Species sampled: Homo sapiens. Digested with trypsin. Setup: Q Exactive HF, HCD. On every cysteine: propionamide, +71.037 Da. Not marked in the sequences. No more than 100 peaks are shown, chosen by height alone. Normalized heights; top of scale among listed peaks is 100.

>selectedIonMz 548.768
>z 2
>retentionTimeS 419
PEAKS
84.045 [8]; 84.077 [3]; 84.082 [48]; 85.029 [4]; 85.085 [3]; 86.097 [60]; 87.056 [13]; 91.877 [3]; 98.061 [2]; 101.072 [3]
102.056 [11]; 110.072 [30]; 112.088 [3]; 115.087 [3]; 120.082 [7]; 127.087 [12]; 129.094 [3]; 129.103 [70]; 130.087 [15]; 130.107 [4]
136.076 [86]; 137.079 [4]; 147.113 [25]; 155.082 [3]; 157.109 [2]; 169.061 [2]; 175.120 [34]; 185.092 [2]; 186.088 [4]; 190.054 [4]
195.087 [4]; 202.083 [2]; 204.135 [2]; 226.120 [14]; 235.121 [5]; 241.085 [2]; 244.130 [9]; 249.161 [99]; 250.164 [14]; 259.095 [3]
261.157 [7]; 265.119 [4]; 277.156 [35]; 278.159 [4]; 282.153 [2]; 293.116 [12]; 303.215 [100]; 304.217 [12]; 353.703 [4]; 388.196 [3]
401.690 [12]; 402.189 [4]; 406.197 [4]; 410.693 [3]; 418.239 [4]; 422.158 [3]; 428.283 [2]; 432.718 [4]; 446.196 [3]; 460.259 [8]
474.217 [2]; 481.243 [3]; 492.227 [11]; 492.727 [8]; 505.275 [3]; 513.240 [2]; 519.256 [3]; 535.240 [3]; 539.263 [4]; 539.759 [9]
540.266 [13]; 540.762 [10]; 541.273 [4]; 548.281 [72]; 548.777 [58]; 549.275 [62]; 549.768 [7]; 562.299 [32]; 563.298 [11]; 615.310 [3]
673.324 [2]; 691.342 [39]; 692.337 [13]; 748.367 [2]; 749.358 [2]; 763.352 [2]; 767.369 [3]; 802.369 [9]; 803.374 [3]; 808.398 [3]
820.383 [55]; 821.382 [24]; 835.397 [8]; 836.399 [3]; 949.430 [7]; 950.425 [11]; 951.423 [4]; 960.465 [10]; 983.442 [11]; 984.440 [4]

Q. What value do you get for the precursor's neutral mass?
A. The value is 1095.521 Da, the product of (m/z − 1.00728) and 2.

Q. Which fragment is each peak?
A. 175.120 is y1 +R, 303.215 is y2 +K, 418.239 is y3 +N[+0.9840], 505.275 is y4 +S, 562.299 is y5 +G, 691.342 is y6 +E, 820.383 is y7 +E, 410.693 is y7²⁺, 983.442 is y8 +Y, 492.227 is y8²⁺, 277.156 is b2 +LY, 406.197 is b3 +E, 535.240 is b4 +E, 157.109 is y1-H2O, 244.130 is y4-H2O²⁺, 673.324 is y6-H2O, 802.369 is y7-H2O, 401.690 is y7-H2O²⁺, 388.196 is b3-H2O, 249.161 is a2, 539.759 is prec-H2O²⁺, 540.266 is prec-NH3²⁺, 241.085 is internal EE-H2O, 259.095 is internal EE, 265.119 is internal YE-CO, 293.116 is internal YE, 422.158 is internal YEE, 84.045 is E-H2O immonium, 84.082 is K-NH3 immonium, 86.097 is L/I immonium, 102.056 is E immonium, 112.088 is R-NH3 immonium, 136.076 is Y immonium, 85.085 is K-NH3 immonium 13C, 137.079 is Y immonium 13C, 250.164 is a2 13C, 278.159 is b2 13C, 304.217 is y2 13C, 402.189 is y7-H2O²⁺ 13C, 492.727 is y8²⁺ 13C, 563.298 is y5 13C, 803.374 is y7-H2O 13C, 821.382 is y7 13C, 984.440 is y8 13C

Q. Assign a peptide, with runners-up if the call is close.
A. LYEEGSN[+0.9840]KR - 0.99

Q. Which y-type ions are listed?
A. y1, y2, y3, y4, y5, y6, y7 and y8.

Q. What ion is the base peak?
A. m/z 303.215, ion y2, the last 2 residues (KR), charge 1+.

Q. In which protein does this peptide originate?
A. Proteasome subunit alpha type-3 (PSMA3, P25788), residues 58 to 66.

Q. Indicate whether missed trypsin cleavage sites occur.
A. n = 1; after K8.